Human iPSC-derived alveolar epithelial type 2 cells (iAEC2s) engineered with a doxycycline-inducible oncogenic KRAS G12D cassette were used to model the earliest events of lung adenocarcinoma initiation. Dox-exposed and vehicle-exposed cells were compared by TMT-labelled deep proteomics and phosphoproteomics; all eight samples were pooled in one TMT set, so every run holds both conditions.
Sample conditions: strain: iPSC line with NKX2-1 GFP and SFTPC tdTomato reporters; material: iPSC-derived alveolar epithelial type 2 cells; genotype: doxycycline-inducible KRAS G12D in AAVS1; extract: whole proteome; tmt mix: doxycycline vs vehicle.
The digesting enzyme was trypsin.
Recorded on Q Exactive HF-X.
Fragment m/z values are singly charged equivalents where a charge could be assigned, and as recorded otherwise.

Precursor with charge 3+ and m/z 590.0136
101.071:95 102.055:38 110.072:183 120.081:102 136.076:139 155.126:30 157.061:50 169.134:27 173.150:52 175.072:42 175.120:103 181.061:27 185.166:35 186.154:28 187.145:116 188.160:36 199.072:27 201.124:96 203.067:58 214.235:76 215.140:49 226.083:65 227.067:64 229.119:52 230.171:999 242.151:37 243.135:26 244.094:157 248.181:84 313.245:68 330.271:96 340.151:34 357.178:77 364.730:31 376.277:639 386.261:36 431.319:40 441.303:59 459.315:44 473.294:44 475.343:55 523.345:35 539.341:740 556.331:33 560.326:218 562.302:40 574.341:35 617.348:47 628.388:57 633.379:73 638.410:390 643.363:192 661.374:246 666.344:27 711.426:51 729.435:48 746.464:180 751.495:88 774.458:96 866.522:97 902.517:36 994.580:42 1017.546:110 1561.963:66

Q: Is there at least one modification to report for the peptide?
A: Yes, a TMT 6/10/11-plex tag on K3 and a TMT 6/10/11-plex tag on K11.

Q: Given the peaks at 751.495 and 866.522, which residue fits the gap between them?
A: Peak-to-peak difference 115.027; matches aspartate (D), residue mass 115.027.

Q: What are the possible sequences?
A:
1. SDK(+229.16)TLQDIVYK(+229.16) (almost certain)

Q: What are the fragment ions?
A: tag ion = 230.171; y2 = 539.341; y1 = 376.277; y3 = 638.410; b4 = 661.374; b3 = 560.326; b4-H2O = 643.363; a5 = 746.464; QD internal = 244.094; imm(Y) = 136.076; TL-CO internal = 187.145; b7 = 1017.546; y5 = 866.522; b5 = 774.458; DI-CO internal = 201.124; imm(Q) = 101.071; y4 = 751.495; LQD internal = 357.178; a4 = 633.379; K(+229.16)T-H2O internal = 441.303; b2 = 203.067; DI internal = 229.119; TL internal = 215.140; K(+229.16)T internal = 459.315; DK(+229.16) internal = 473.294; a2 = 175.072; y6 = 994.580; K(+229.16)T-CO internal = 431.319; LQ internal = 242.151; b6 = 902.517; DK(+229.16)T internal = 574.341; DK(+229.16)T-H2O internal = 556.331

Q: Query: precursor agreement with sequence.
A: The theoretical value, m/z 590.0134, yields a relative error of +0.3 ppm.

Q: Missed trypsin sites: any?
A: 1 missed, following K3.